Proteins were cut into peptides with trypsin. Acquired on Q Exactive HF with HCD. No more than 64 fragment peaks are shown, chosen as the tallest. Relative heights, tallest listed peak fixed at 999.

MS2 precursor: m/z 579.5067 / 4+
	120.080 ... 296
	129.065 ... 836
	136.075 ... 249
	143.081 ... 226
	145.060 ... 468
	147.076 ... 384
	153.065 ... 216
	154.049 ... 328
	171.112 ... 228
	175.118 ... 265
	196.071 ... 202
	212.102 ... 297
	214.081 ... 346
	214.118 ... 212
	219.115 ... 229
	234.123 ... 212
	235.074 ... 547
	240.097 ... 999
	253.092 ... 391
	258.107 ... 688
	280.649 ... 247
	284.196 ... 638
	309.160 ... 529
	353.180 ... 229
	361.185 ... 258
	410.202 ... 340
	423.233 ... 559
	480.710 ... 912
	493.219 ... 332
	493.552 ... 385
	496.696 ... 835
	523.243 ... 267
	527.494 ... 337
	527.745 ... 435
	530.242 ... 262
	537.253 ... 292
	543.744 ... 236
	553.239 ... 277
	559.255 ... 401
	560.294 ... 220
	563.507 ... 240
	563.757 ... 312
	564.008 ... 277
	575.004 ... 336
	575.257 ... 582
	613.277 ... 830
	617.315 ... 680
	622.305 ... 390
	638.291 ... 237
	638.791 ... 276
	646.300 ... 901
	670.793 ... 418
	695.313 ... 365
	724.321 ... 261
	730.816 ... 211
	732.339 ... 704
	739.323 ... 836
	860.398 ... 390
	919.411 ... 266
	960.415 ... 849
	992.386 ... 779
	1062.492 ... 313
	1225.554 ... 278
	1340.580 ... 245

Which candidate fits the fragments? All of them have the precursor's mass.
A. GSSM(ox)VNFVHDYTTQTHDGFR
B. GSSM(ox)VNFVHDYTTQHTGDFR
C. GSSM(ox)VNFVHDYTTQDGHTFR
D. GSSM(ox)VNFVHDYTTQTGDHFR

Option: C; peptide: GSSM(ox)VNFVHDYTTQDGHTFR. Count of matched b and y ions: 16 for A, 17 for B, 20 for C and 16 for D.

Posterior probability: 0.99
Matched peaks: {"175.118": "y1", "423.233": "y3", "560.294": "y4", "280.649": "y4^2+", "617.315": "y5", "309.160": "y5^2+", "732.339": "y6", "860.398": "y7", "1062.492": "y9", "1225.554": "y10", "613.277": "y10^2+", "1340.580": "y11", "670.793": "y11^2+", "493.219": "y12^3+", "575.257": "y14^3+", "919.411": "y15^2+", "646.300": "y16^3+", "695.313": "y17^3+", "724.321": "y18^3+", "145.060": "b2", "730.816": "y12-17^2+", "214.081": "b3-18", "563.507": "precursor-64^4+", "575.004": "precursor-18^4+", "214.118": "int. VN", "235.074": "int. SM(ox)", "253.092": "int. HD", "361.185": "int. VNF", "120.080": "imm F", "136.075": "imm Y", "493.552": "y12^3+ M+1", "563.757": "precursor-64^4+ M+1", "564.008": "precursor-64^4+ M+2"}